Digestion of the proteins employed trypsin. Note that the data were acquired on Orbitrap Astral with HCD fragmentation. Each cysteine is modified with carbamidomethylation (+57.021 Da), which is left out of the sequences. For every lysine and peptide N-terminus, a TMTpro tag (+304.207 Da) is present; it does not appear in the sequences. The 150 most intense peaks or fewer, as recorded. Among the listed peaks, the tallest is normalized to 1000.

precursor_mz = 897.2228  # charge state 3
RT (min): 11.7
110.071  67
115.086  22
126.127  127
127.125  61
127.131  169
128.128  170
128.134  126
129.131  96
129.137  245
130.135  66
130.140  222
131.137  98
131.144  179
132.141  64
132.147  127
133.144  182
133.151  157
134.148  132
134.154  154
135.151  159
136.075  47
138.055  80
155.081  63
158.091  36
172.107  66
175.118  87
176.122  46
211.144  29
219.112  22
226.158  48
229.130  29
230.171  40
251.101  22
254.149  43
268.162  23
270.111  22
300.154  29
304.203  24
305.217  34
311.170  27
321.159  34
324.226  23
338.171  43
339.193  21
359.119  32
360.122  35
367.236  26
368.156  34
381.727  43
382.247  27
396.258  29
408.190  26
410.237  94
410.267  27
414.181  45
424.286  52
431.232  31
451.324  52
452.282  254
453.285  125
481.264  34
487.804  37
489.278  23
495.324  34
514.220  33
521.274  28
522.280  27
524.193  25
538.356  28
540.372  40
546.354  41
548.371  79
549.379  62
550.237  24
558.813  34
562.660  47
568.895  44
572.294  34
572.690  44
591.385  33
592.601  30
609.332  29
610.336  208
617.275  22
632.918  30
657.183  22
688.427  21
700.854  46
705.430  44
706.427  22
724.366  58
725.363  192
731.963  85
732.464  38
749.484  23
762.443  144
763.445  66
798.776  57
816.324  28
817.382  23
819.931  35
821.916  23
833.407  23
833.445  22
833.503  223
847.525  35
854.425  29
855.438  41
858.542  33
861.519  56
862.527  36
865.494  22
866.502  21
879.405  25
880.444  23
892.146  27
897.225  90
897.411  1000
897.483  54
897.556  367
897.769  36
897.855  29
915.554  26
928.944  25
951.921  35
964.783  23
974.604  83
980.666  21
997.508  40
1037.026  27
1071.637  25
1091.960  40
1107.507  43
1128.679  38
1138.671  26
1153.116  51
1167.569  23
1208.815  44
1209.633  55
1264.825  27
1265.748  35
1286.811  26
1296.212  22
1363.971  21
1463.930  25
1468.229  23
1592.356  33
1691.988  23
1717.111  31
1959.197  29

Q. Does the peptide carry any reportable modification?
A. Negative.

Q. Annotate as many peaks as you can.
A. 126.127 is reporter ion | 127.125 is reporter ion | 127.131 is reporter ion | 128.128 is reporter ion | 128.134 is reporter ion | 129.131 is reporter ion | 129.137 is reporter ion | 130.135 is reporter ion | 130.140 is reporter ion | 131.137 is reporter ion | 131.144 is reporter ion | 132.141 is reporter ion | 132.147 is reporter ion | 133.144 is reporter ion | 133.151 is reporter ion | 134.148 is reporter ion | 134.154 is reporter ion | 135.151 is reporter ion | 254.149 is internal PGV | 305.217 is intact tag | 367.236 is internal GVLP | 424.286 is a1 | 451.324 is y1 | 452.282 is b1 | 453.285 is b1 13C | 540.372 is y4^2+ | 548.371 is y2 | 568.895 is y5^2+ | 632.918 is y7^2+ | 705.430 is b4 | 706.427 is b4 13C | 731.963 is y9^2+ | 732.464 is y9^2+ 13C | 762.443 is b5 | 763.445 is b5 13C | 858.542 is y12^2+ | 861.519 is b6 | 862.527 is b6 13C | 897.225 is p^3+ | 974.604 is b7 | 980.666 is y3 | 1071.637 is b8 | 1128.679 is b9 | 1264.825 is y7 | 1691.988 is b16-H2O

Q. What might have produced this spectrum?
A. FPGVGVLPGVPTGAGVKPK
Certainty: firm, 99%
Next best: none in contention